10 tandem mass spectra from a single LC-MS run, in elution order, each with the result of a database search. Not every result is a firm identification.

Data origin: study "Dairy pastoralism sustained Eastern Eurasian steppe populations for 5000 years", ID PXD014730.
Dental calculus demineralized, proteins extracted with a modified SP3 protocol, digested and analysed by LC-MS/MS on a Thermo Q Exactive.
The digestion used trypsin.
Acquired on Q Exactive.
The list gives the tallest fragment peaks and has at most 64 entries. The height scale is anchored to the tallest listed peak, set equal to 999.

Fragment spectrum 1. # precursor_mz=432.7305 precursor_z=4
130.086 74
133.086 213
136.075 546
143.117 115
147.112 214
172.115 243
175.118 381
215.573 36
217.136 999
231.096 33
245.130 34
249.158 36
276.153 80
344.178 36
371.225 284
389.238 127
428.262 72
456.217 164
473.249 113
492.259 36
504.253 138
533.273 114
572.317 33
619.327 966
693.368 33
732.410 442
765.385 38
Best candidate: SRPDQPLRDVAGM[+15.9949]LR via the M+1 peak
Conf.: moderate
Next best: nothing close
Neutral mass: 1726.893 Da (M+1 peak)
Identified fragments: 175.118 -> y1, 456.217 -> b4, 533.273 -> b9++, 428.262 -> y4-CH4SO, 492.259 -> y4, 572.317 -> y10++

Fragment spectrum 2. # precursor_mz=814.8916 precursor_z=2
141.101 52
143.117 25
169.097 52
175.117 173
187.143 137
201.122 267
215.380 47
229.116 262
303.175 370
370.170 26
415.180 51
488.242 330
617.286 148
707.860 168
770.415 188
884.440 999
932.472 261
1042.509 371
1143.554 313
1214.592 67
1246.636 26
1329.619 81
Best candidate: DLADATGN[+0.9840]PAVELGER
Conf.: moderate
Next best: nothing close
Neutral mass: 1627.769 Da
Identified fragments: 1042.509 -> y10, 1143.554 -> y11, 201.122 -> a2, 229.116 -> b2, 175.117 -> y1, 1329.619 -> y13, 1214.592 -> y12, 415.180 -> b4

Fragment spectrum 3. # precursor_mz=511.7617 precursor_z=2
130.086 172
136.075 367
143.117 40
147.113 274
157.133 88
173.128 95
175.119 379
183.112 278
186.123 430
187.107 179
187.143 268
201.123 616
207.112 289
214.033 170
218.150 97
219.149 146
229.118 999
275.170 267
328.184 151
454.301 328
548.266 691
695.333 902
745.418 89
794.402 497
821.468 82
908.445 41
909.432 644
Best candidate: IDVFGSAN[+0.9840]KA
Conf.: strong
Next best: nothing close
Neutral mass: 1021.509 Da
Identified fragments: 229.118 -> b2, 695.333 -> y7, 548.266 -> y6, 909.432 -> y9, 201.123 -> a2, 794.402 -> y8, 328.184 -> b3, 218.150 -> y2

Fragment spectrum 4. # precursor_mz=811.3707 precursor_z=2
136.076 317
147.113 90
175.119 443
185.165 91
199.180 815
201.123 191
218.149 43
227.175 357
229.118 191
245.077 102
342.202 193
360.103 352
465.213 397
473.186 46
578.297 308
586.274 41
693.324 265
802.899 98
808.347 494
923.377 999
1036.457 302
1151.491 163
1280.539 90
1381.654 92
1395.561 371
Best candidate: LLDEN[+0.9840]IDDDISC[+57.0215]AK
Conf.: very strong
Next best: nothing close
Neutral mass: 1620.727 Da
Identified fragments: 923.377 -> y8, 199.180 -> a2, 808.347 -> y7, 465.213 -> y4, 1395.561 -> y12, 227.175 -> b2, 360.103 -> internal DEN[+0.9840], 578.297 -> y5, 1036.457 -> y9, 693.324 -> y6, 342.202 -> b3, 201.123 -> y2-NH3, 229.118 -> internal LD, 1151.491 -> y10, 245.077 -> internal DE, 147.113 -> y1, 1280.539 -> y11, 473.186 -> internal LDEN[+0.9840], 218.149 -> y2, 586.274 -> b5

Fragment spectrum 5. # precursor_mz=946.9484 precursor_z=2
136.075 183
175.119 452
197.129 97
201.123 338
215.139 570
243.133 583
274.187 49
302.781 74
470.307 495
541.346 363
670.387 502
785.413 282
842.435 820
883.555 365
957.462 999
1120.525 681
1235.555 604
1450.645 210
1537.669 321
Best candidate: ELLSSQDYDGDN[+0.9840]APVIR
Conf.: strong
Next best: nothing close
Neutral mass: 1891.882 Da
Identified fragments: 957.462 -> y9, 842.435 -> y8, 1120.525 -> y10, 1235.555 -> y11, 243.133 -> b2, 215.139 -> a2, 670.387 -> y6, 175.119 -> y1, 201.123 -> internal LS, 1537.669 -> y14, 785.413 -> y7, 1450.645 -> y13, 136.075 -> immonium Y, 197.129 -> internal PV

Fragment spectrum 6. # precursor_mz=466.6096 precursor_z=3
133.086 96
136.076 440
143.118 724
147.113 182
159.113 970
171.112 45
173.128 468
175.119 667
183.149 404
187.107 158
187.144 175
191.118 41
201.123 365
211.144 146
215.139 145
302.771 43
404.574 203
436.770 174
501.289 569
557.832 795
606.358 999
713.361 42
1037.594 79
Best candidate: SVPLEVITRLN[+0.9840]R
Conf.: strong
Next best: nothing close
Neutral mass: 1396.807 Da
Identified fragments: 606.358 -> y10++, 159.113 -> a2, 557.832 -> y9++, 175.119 -> y1, 501.289 -> y8++, 183.149 -> internal PL-CO, 404.574 -> y10+++, 187.144 -> internal IT-CO, 436.770 -> y7++, 187.107 -> b2, 211.144 -> internal PL, 215.139 -> internal IT

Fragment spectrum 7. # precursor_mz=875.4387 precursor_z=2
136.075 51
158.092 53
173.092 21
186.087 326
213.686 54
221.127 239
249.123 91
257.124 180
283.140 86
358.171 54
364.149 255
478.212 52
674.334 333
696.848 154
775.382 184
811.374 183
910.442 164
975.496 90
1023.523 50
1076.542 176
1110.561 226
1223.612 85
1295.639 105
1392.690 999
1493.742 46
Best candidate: NAATPGQSLVC[+57.0215]Q[+0.9840]YLAR
Conf.: strong
Next best: nothing close
Neutral mass: 1748.863 Da
Identified fragments: 1392.690 -> y12, 186.087 -> b2, 1110.561 -> y9, 811.374 -> y6, 257.124 -> b3, 910.442 -> y7, 696.848 -> y12++, 1295.639 -> y11, 283.140 -> internal PGQ, 358.171 -> b4, 158.092 -> a2, 136.075 -> immonium Y, 1023.523 -> y8, 1493.742 -> y13, 173.092 -> internal AT

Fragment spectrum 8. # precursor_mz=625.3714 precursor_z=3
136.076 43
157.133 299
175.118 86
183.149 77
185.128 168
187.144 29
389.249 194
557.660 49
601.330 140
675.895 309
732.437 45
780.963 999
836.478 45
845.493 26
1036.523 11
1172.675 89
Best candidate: ALQPLPGRVQIVPDLTR via the M+1 peak
Conf.: moderate
Next best: ALQ[+0.9840]PLPGRVQIVPDLTR, very weak
Either deamidation, or the instrument picked a heavier isotope.
Neutral mass: 1873.092 Da (M+1 peak)
Identified fragments, taking the likeliest candidate: 780.963 -> y14++, 675.895 -> y12++, 157.133 -> a2, 389.249 -> y3, 185.128 -> b2, 601.330 -> y5, 175.118 -> y1, 836.478 -> y15-NH3++, 732.437 -> y13++

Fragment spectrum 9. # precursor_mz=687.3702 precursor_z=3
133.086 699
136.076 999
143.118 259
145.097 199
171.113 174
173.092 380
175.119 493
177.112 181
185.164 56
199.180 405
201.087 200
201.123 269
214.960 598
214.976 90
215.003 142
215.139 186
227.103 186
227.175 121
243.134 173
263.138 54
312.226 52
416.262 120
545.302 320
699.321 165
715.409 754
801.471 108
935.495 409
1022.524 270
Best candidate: ILPELTEELSGYGLQ[+0.9840]QLR
Conf.: strong
Next best: ILPELTEELSGYGLQQ[+0.9840]LR, very weak
The fragments leave the site open.
Neutral mass: 2059.089 Da
Identified fragments, taking the likeliest candidate: 136.076 -> immonium Y, 715.409 -> y6, 175.119 -> y1, 935.495 -> y8, 199.180 -> a2, 545.302 -> y4, 1022.524 -> y9, 201.123 -> internal LS, 143.118 -> internal GL-CO, 227.103 -> internal PE, 215.139 -> internal LT, 171.113 -> internal GL, 243.134 -> internal EL, 699.321 -> internal PELTEE, 227.175 -> b2, 416.262 -> y3

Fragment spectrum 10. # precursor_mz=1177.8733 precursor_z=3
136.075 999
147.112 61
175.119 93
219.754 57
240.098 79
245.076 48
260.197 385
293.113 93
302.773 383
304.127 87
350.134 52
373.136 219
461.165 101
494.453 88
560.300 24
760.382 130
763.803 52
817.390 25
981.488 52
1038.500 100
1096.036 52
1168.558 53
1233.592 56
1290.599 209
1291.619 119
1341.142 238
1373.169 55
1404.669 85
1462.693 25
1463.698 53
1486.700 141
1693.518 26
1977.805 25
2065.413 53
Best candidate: EGYEQDEVDEFLDEVVESMRQLEAENADLK via the M+2 peak
Conf.: strong
Next best: nothing close
Neutral mass: 3530.598 Da (M+2 peak)
Identified fragments: 136.075 -> immonium Y, 260.197 -> y2, 373.136 -> internal EQD, 1290.599 -> y22++, 760.382 -> y7, 461.165 -> b4-H2O, 1038.500 -> y18++, 293.113 -> internal YE, 1404.669 -> y24++, 147.112 -> y1, 1168.558 -> y20++, 350.134 -> b3, 245.076 -> internal DE, 817.390 -> y14++, 560.300 -> y5